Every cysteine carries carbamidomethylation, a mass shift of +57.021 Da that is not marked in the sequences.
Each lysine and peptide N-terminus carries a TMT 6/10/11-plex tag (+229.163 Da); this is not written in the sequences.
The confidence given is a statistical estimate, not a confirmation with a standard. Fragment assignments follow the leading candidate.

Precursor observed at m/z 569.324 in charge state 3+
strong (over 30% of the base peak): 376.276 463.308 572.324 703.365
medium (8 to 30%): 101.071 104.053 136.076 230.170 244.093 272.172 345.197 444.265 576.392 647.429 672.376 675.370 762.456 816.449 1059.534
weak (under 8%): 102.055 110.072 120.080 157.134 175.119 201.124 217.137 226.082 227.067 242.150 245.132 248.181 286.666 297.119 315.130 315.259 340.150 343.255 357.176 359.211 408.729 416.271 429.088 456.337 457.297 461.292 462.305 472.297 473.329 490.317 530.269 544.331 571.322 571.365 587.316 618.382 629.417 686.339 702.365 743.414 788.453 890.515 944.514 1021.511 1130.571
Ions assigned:
376.28  y1 +K
463.31  y2 +S
576.39  y3 +I
647.43  y4 +A
762.46  y5 +D
890.52  y6 +Q
345.20  b1 +D
444.27  b2 +V
572.32  b3 +Q
703.37  b4 +M
816.45  b5 +L
944.51  b6 +Q
1059.53  b7 +D
1130.57  b8 +A
629.42  y4-H2O
672.38  y10-H2O^2
686.34  b4-NH3
416.27  a2
544.33  a3
675.37  a4
788.45  a5
201.12  internal IS
217.14  internal ML-CO
242.15  internal LQ
244.09  internal QD
245.13  internal ML
315.13  internal QDA
357.18  internal LQD
101.07  immonium Q
104.05  immonium M
230.17  whole tag
Best candidate: DVQMLQDAISK
Probability: 99%
Mods: only the fixed ones | Chemical formula: C68[13C]8H130N16[15N]2O23S | Bond coverage: 10 of 10 | Order not fixed by the main ion series: none

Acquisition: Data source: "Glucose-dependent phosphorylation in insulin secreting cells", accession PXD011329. The sample derives from Rattus norvegicus. Conditions of this sample: strain: INS-1E; material: cell lysate; medium: Krebs-Ringer bicarbonate HEPES buffer; multiplexed conditions: high glucose 16.7 mM and low glucose 2.5 mM at 5, 30 and 60 min. Digestion: trypsin. Instrument | LTQ Orbitrap Elite.